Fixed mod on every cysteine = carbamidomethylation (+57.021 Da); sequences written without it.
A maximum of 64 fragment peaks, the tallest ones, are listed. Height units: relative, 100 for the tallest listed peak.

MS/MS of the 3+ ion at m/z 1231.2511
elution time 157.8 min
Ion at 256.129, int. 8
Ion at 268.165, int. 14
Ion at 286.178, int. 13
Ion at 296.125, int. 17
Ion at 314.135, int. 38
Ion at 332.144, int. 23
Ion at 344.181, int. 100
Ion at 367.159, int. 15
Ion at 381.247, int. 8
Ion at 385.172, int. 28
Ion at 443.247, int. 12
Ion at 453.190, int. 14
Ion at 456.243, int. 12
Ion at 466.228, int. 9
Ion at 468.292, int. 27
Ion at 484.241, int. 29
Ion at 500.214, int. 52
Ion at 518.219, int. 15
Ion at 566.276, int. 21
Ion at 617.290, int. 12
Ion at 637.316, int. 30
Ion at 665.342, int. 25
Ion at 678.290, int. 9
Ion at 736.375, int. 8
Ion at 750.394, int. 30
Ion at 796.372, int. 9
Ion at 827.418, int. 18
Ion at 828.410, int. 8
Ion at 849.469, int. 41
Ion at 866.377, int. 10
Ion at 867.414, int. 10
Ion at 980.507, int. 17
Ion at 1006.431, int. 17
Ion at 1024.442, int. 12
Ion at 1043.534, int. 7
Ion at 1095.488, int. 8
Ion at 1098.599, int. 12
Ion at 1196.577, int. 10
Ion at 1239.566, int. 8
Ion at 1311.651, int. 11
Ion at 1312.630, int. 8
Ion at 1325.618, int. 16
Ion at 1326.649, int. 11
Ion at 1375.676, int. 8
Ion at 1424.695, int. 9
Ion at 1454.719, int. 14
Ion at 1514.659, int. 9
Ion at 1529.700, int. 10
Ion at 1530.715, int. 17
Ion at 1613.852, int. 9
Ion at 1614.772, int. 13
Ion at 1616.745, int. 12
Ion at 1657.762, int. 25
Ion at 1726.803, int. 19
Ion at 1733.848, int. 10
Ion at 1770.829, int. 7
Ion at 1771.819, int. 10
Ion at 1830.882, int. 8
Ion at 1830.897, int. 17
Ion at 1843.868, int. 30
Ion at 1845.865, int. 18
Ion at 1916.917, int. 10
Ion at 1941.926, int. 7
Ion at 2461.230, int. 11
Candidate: IAPSHMLVMTDEGFQIAGAAEGGGHSAASAPGTEVPVE
Confidence in the match: 90%
Modified residues: none; Molecular formula: C158H247N43O55S2; Error: +0.6 ppm; Cleavages seen: 13 of 37; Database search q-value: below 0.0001; Precursor neutral mass: 3690.731 Da; Order not fixed by the main ion series: I1-M6, T10-D11, G13-F14, A17-H25, S26-A30, P31-E34, P36-E38
Peaks accounted for:
m/z 256.13: internal APS
m/z 344.18: y3
m/z 385.17: internal PGTE
m/z 443.25: y4
m/z 453.19: internal PSHM
m/z 484.24: internal PGTEV
m/z 566.28: internal PSHML
m/z 637.32: b6
m/z 665.34: internal PSHMLV
m/z 750.39: b7
m/z 827.42: y8
m/z 849.47: b8
m/z 980.51: b9
m/z 1196.58: b11
m/z 1239.57: b25++
m/z 1325.62: b12
m/z 1529.70: b14
m/z 1530.72: b14 13C
m/z 1616.75: b34-NH3++
m/z 1657.76: b15
m/z 1770.83: b16
m/z 1771.82: b16 13C

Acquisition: This sample is of Schistosoma mansoni origin. The sample: material: male posterior third (back end); time: adult, 45 days after mouse infection; sex: male. Protease for the digest: trypsin.